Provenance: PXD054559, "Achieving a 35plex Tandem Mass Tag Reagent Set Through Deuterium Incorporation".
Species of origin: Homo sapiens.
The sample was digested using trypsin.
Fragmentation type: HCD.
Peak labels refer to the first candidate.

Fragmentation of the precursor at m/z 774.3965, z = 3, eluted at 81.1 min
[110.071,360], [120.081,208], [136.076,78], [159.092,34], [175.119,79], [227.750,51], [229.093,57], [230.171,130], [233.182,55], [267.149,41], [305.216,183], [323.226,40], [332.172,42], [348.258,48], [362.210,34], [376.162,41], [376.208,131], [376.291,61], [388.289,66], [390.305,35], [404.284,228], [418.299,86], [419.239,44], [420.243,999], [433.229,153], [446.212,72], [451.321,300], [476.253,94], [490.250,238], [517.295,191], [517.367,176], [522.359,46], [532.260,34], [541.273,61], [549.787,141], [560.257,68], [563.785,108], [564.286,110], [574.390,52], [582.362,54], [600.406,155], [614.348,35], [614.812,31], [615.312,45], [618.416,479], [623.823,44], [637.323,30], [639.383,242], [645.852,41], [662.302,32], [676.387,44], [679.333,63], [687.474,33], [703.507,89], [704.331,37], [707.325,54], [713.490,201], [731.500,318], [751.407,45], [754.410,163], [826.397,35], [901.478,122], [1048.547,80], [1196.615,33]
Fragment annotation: y1 (451.321); y2 (582.362); y3 (639.383); y4 (754.410); y5 (901.478); y6 (1048.547); b1 (420.243); b2 (517.295); b3 (614.348); b4 (751.407); b4 2+ (376.208); b5 2+ (433.229); b6 2+ (490.250); b7 2+ (563.785); b8 2+ (637.323); internal NN (229.093); internal PPH (332.172); internal NNF (376.162); internal PPHN (446.212); internal PPHNN (560.257); internal PPHNNF (707.325); immonium H (110.071); immonium F (120.081); tag ion (305.216); b7 2+ iso1 (564.286)
Sequence: [+304.2071]-DPPHNNFFFFDGMK[+304.2071] (confident, 99%)
Theoretical neutral mass: 2320.1596 Da | Precursor mass error: +3.5 ppm | Explained intensity: 55% | From protein: SUMO-activating enzyme subunit 1 (SAE1, Q9UBE0) | Protein positions: 322-335 | Observed mass: 2320.168 Da